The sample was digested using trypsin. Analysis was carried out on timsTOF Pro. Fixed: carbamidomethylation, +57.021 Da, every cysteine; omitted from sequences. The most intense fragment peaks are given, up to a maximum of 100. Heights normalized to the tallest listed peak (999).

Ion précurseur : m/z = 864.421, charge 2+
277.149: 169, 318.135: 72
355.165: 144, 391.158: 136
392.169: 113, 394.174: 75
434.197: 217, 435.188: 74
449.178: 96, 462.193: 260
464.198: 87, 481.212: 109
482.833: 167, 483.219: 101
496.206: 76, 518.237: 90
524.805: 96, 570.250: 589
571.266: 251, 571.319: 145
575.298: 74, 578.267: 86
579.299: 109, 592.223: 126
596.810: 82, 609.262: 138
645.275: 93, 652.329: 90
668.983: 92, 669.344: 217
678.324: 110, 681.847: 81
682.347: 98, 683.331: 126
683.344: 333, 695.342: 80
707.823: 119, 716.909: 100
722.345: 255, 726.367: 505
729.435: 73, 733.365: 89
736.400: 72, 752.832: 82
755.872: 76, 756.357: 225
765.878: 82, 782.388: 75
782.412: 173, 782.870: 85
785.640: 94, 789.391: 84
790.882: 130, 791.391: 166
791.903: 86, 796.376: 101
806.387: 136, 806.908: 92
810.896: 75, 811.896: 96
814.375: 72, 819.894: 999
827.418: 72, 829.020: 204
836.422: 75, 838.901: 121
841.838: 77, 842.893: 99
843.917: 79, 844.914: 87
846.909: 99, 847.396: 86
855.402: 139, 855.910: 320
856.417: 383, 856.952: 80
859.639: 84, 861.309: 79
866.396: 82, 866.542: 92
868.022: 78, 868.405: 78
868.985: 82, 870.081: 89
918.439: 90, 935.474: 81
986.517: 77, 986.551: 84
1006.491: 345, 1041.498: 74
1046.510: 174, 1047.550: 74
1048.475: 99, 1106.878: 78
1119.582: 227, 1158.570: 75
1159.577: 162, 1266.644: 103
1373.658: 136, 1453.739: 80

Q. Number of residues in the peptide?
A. A total of 15 residues.

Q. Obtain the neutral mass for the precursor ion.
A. 1726.827 Da, the result of (m/z minus 1.00728) times 2.

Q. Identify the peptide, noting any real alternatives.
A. FENAFLSHVISQHQA
Confidence: near certain
Runners-up: none in contention

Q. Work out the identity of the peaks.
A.
355.165: y3
483.219: y4
570.250: y5
683.344: y6
782.412: y7
1006.491: y9
1119.582: y10
1266.644: y11
669.344: y12++
726.367: y13++
790.882: y14++
391.158: b3
462.193: b4
609.262: b5
722.345: b6
1158.570: b10
1373.658: b12
755.872: b13++
819.894: b14++
782.388: y14-NH3++
592.223: b5-NH3
678.324: b12-H2O++
810.896: b14-H2O++
434.197: a4
855.402: precursor-H2O++
855.910: precursor-NH3++
481.212: internal SQHQ
791.391: y14++ 13C
856.417: precursor-NH3++ 13C

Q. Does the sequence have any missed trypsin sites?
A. No, none.

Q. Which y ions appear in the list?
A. y3, y4, y5, y6, y7, y9, y10, y11, y12, y13 and y14.

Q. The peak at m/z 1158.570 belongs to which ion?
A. m/z 1158.570 is due to b10, that is, the first 10 residues (FENAFLSHVI), charge 1+.

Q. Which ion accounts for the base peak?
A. m/z 819.894 is b14++: the first 14 residues (FENAFLSHVISQHQ), charge 2+.